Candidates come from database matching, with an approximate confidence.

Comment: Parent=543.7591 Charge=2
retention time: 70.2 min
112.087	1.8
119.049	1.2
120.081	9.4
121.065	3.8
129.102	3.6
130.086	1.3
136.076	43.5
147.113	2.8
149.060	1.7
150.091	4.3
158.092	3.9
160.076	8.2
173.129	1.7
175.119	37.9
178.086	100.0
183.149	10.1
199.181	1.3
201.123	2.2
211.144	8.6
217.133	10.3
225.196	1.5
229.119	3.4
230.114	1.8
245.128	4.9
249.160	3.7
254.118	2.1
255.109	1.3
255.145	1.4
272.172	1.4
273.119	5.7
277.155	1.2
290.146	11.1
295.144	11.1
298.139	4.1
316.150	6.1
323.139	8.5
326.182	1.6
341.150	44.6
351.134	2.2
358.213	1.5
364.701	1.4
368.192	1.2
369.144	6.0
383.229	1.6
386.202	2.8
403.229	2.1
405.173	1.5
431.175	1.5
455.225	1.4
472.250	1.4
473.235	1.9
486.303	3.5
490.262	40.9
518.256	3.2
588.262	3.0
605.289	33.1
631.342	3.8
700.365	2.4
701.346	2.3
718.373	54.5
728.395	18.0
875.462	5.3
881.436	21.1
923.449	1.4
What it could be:
* [+42.0106]-YYLDSLDR, probability 99%
Modifications: acetylation on the N-terminus; Chemical formula: C49H71N11O17; Share of listed intensity explained: 75%; Bonds covered: 7 of 7; From protein: Guanine nucleotide-binding protein G(o) subunit alpha (GNAO1, P09471); Position in protein: 155-162; Protein's organism: Homo sapiens; Order taken from the database: none
Ions assigned: 178.09 [a1]; 718.37 [y6]; 341.15 [a2]; 136.08 [imm(Y)]; 490.26 [y4]; 175.12 [y1]; 605.29 [y5]; 881.44 [y7]; 290.15 [y2]; 316.15 [int LDS]; 369.14 [b2]; 273.12 [y2-NH3]; 298.14 [int LDS-H2O]; 158.09 [y1-NH3]; 249.16 [int YL-CO]; 229.12 [int LD]; 588.26 [y5-NH3]; 386.20 [y3-NH3]; 700.37 [y6-H2O]; 701.35 [y6-NH3]; 351.13 [b2-H2O]; 201.12 [int SL]; 403.23 [y3]; 473.24 [y4-NH3]; 112.09 [imm(R-NH3)]; 173.13 [int SL-CO]; 431.18 [int DSLD]; 472.25 [y4-H2O]; 277.16 [int YL]

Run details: The sample material stems from Homo sapiens. Sample details: clinical group: histologically normal; time: adult; material: frontal cortex; extract: SDS-PAGE gel protein fractionation; method: gel fractionation, LTQ Orbitrap Elite; fraction: 17. Enzyme: trypsin. Ions fragmented via HCD.